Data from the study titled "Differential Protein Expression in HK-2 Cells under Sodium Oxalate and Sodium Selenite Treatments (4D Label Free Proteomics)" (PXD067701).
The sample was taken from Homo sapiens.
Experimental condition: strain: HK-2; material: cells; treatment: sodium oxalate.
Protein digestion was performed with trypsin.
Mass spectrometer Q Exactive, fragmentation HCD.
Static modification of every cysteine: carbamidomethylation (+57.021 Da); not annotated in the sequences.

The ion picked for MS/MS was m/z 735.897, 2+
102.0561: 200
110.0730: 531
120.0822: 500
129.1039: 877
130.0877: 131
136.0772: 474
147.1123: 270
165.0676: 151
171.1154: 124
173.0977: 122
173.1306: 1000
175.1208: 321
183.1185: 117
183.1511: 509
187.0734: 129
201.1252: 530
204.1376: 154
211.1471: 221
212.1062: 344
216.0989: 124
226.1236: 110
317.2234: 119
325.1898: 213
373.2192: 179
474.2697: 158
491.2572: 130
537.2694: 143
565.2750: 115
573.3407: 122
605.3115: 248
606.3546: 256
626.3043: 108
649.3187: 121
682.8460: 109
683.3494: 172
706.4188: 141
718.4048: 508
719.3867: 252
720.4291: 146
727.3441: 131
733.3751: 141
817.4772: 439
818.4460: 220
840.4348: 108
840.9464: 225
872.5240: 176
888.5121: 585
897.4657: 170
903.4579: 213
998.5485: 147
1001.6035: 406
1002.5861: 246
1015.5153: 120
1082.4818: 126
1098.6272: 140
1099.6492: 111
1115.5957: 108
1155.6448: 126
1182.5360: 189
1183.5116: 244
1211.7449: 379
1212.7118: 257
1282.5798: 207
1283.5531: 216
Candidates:
#1 EGEGPIAVIMTPTR [secure, 99%]
Calculated mass: 1469.7548 Da | Intensity explained: 23% | Bonds covered: 11 of 13 | Organism: Homo sapiens | Neutral mass: 1469.779 Da | Termini: one end was not made by the enzyme | Order taken from the database: E1-G2, P12-T13
Assigned peaks: a1 102.0561 | y1 175.1208 | b2 187.0734 | y3 373.2192 | y4 474.2697 | b6-H2O 565.2750 | y5 605.3115 | y6 718.4048 | y7 817.4772 | y8 888.5121 | y9 1001.6035 | y10 1098.6272 | y11 1155.6448